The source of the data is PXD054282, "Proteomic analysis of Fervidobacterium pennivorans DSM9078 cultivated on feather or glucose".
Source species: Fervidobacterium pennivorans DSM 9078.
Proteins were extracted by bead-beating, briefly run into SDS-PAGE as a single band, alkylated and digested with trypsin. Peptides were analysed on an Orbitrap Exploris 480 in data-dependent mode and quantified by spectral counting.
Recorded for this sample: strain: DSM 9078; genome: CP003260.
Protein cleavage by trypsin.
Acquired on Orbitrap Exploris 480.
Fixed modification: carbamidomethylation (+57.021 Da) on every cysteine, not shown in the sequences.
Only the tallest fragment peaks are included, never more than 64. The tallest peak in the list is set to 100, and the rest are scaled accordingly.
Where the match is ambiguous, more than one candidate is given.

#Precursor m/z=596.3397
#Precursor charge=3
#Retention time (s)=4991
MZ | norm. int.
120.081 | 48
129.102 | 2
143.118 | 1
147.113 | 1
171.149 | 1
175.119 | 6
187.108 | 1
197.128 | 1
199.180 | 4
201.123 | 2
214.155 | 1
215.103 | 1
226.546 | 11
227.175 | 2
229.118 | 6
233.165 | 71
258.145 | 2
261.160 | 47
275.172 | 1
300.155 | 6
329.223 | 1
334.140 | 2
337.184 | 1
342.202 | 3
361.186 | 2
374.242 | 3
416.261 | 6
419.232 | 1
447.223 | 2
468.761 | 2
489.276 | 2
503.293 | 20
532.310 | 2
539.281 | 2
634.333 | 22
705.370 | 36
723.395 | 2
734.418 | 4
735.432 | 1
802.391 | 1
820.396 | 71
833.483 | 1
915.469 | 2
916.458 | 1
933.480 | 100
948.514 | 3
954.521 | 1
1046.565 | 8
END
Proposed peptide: QLAKDIAVDVVNFVQK
Confidence in the match: good, 90%
Modified residues: none | Molecular formula: C81H135N21O24 | Share of listed intensity explained: 25% | Bond coverage: 7 of 15 | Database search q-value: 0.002 | Measured neutral mass: 1785.997 Da | Order not fixed by the main ion series: Q1-V8, V11-N12
Marked peaks:
120.081 immonium F
129.102 y1-H2O
147.113 y1
214.155 a2
258.145 y2-NH3
261.160 y4^2
275.172 y2
300.155 int(DIA)
361.186 int(VNF)
374.242 y3
468.761 b9-H2O^2
539.281 b5-NH3
723.395 b7-NH3
734.418 y6
833.483 y7
948.514 y8
954.521 b9